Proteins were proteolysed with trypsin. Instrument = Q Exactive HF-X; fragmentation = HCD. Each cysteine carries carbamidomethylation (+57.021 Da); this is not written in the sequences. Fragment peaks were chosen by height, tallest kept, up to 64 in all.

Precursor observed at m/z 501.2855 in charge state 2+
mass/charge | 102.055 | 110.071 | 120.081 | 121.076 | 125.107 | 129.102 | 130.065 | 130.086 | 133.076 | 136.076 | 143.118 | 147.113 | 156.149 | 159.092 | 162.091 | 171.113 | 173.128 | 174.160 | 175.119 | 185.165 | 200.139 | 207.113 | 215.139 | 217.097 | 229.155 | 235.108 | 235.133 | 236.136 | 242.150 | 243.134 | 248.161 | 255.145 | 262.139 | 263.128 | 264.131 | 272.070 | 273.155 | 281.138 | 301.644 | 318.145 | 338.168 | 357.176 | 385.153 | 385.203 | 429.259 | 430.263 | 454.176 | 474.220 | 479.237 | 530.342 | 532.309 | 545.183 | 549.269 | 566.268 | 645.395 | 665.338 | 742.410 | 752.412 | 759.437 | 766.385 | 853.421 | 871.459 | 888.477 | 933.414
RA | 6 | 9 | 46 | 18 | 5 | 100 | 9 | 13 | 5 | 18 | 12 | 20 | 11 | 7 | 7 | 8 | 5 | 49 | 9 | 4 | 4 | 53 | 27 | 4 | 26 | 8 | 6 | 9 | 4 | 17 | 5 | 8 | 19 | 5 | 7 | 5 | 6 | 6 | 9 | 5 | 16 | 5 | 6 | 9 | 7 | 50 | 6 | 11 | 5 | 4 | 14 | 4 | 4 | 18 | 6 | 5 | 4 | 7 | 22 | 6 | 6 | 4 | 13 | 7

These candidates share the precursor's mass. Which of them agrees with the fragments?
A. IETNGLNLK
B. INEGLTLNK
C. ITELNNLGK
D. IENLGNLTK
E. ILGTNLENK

It's D: IENLGNLTK. For the b and y ions, the match counts are 4 for A, 4 for B, 4 for C, 8 for D and 2 for E.

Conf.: secure
What each peak is: y1 (147.113) | y2 (248.161) | y5 (532.309) | y6 (645.395) | y7 (759.437) | y8 (888.477) | b2 (243.134) | b3 (357.176) | y1-H2O (129.102) | y1-NH3 (130.086) | y7-NH3 (742.410) | y8-NH3 (871.459) | a2 (215.139) | E immonium (102.055)